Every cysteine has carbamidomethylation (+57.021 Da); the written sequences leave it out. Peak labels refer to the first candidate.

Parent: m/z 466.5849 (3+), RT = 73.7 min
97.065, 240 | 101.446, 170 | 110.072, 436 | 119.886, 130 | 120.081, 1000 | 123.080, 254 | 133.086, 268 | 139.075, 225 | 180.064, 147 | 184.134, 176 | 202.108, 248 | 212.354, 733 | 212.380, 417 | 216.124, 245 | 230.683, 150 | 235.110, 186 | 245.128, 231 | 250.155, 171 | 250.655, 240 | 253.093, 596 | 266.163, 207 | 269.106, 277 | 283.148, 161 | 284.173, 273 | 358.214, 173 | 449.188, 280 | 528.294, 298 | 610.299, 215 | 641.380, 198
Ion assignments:
  284.173 y2 +HK
  528.294 y4 +IM
  641.380 y5 +L
  253.093 b2 +DH
  610.299 b5 +PFL
  266.163 y2-H2O
  358.214 int(PFL)
  110.072 imm. H
  120.081 imm. F
Top hit: DHPFLFLIMHK
Reliability: 0.99
Mods: none; Theoretical neutral mass: 1396.7326 Da; Mass error: +0.2 ppm; Cleavages seen: 5 of 10; Protein match: Plasminogen activator inhibitor 2 (SERPINB2, P05120); Residues: 391-401; Cleavage: one end was not made by the enzyme

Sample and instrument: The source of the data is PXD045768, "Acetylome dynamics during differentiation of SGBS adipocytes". Sample origin: Homo sapiens. The digesting enzyme was trypsin. The mass spectrometer was Q Exactive HF.